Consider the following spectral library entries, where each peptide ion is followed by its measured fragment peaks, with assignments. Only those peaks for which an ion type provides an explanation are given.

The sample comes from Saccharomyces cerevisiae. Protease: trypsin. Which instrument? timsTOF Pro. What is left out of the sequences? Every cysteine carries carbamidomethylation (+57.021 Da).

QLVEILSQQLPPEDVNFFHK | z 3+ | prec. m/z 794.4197
2381.24 17.40 <prec>
2140.09 5.37 <y18>
1685.83 7.68 <y14>
1229.59 100.00 <y10>
1211.57 5.47 <y10-H2O>
1135.65 1.85 <b10-NH3>
1039.58 18.38 <b9>
1021.03 2.13 <y17^2>
911.53 4.80 <b8>
906.43 1.85 <y7>
893.51 3.70 <b8-H2O>
791.41 1.70 <y6>
783.47 2.22 <b7>
696.43 11.76 <b6>
679.40 8.09 <b6-NH3>
671.84 9.97 <y11^2>
668.44 2.42 <a6>
566.78 1.92 <y9^2>
566.32 13.50 <b5-NH3>
470.26 3.22 <b4>
457.24 1.78 <internal LSQQ>
453.23 2.32 <b4-NH3>
452.25 2.57 <b4-H2O>
409.19 1.73 <internal NFF>
344.15 9.02 <internal SQQ>
342.20 2.18 <internal LVE>
341.22 2.88 <b3>
284.17 1.98 <y2>
242.15 2.55 <b2>
214.15 2.25 <a2>
How sure: firm, 99%

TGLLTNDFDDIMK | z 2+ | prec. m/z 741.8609
1482.71 100.00 <prec>
1098.48 61.04 <y9>
997.43 36.13 <y8>
883.39 14.12 <y7>
862.43 4.49 <b8>
768.36 19.26 <y6>
733.36 23.83 <prec-NH3^2>
732.84 12.66 <prec-H2O^2>
715.35 7.37 <b7>
663.33 9.27 <y11^2 isotope>
662.83 7.98 <y11^2>
654.31 12.51 <y11-NH3^2>
621.29 22.11 <y5>
606.29 9.95 <y10^2>
603.28 3.52 <y5-H2O>
600.33 10.50 <b6>
597.77 6.18 <y10-NH3^2>
597.27 5.54 <y10-H2O^2>
582.33 5.39 <b6-H2O>
506.26 11.47 <y4>
486.29 9.27 <b5>
468.28 12.04 <b5-H2O>
458.30 9.67 <a5>
385.25 14.70 <b4>
378.13 5.46 <internal DFD>
357.25 10.46 <a4>
278.15 6.11 <y2>
272.16 34.01 <b3>
How sure: firm, 99%